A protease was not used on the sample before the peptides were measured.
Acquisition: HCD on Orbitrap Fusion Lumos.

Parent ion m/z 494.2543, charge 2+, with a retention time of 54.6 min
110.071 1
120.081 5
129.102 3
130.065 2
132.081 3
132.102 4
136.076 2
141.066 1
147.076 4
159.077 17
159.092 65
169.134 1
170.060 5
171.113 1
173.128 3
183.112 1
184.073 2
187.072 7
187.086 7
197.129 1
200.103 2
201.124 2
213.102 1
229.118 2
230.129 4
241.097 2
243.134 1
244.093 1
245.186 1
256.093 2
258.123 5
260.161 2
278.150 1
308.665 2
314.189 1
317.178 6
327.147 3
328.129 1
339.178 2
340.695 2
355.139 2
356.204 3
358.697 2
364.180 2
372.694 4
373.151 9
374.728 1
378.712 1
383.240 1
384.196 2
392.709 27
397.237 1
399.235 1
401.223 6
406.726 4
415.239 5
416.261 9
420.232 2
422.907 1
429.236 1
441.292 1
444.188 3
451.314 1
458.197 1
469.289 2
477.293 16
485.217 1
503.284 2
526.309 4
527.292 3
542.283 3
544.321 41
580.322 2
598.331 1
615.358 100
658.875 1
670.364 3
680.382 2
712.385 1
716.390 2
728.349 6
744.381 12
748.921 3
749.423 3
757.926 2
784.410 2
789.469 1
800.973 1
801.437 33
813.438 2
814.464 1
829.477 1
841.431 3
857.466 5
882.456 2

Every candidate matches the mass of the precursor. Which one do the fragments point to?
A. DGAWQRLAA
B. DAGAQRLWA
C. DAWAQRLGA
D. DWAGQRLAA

Answer: C, DAWAQRLGA. The b and y ions that match come to 1 for A, 5 for B, 12 for C and 2 for D.

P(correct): 99%
What each peak is:
y2 147.076
a2 159.077
imm(W) 159.092
int(LG) 171.113
b2 187.072
int(AQ) 200.103
int(AW-CO) 230.129
int(AW) 258.123
y3 260.161
b3-H2O 355.139
int(AQR) 356.204
b3 373.151
y7-NH3²⁺ 392.709
y4-NH3 399.235
y7²⁺ 401.223
y4 416.261
b4 444.188
int(AQRL) 469.289
y5-NH3 527.292
int(WAQR) 542.283
y5 544.321
y6-NH3 598.331
y6 615.358
b6 728.349
y7-NH3 784.410
y7 801.437
a7 813.438
b7 841.431